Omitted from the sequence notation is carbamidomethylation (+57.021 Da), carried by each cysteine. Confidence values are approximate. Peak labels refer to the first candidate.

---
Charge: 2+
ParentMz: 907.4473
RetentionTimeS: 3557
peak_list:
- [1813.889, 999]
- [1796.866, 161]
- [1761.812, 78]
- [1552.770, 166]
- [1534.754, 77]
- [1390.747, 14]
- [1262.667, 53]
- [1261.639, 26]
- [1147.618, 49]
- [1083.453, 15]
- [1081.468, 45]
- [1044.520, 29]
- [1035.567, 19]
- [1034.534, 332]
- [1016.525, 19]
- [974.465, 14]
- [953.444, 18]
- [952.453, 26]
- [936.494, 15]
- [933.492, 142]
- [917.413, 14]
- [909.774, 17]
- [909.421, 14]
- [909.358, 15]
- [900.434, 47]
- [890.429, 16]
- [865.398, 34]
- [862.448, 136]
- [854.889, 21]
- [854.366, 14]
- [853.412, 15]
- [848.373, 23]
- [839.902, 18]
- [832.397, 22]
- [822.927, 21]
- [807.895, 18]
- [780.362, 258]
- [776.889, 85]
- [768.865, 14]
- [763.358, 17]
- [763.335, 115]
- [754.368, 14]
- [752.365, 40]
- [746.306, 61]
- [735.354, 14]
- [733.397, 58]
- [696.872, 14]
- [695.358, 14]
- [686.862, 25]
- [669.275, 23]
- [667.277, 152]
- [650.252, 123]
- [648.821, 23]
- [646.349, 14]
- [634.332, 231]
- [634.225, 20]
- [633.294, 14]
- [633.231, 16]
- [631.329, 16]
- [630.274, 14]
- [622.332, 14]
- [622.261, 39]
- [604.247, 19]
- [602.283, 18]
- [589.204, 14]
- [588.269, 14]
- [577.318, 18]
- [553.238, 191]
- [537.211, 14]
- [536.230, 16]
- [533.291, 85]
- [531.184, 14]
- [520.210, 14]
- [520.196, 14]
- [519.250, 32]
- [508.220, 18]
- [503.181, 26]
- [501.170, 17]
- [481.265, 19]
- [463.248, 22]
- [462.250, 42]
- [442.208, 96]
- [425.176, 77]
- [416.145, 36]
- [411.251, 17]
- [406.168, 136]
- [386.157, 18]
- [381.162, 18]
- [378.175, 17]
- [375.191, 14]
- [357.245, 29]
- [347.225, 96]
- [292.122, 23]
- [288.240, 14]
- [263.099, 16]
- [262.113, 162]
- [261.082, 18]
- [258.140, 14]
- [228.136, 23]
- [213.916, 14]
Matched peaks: b2 = 262.113; y3 = 347.225; int NYQ = 406.168; b3 = 425.176; y4 = 462.250; int YQNI = 519.250; int NYQN = 520.210; y5 = 533.291; b4 = 553.238; y12-H2O^2+ = 622.332; y12^2+ = 631.329; y6 = 634.332; b5-NH3 = 650.252; b5 = 667.277; y13-NH3^2+ = 686.862; y13^2+ = 695.358; y7 = 733.397; a6 = 752.365; b6-NH3 = 763.335; y14^2+ = 776.889; b6 = 780.362; y8 = 862.448; y9 = 933.492; b8 = 952.453; y10-H2O = 1016.525; y10 = 1034.534; b9 = 1081.468; y11 = 1147.618; y12 = 1261.639; y14-H2O = 1534.754; y14 = 1552.770; prec = 1813.889
Assignment: FNYQNITAEVTADTVK
Reliability: very high, 99%
Explained intensity: 71%; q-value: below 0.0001

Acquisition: Digestion enzyme: trypsin.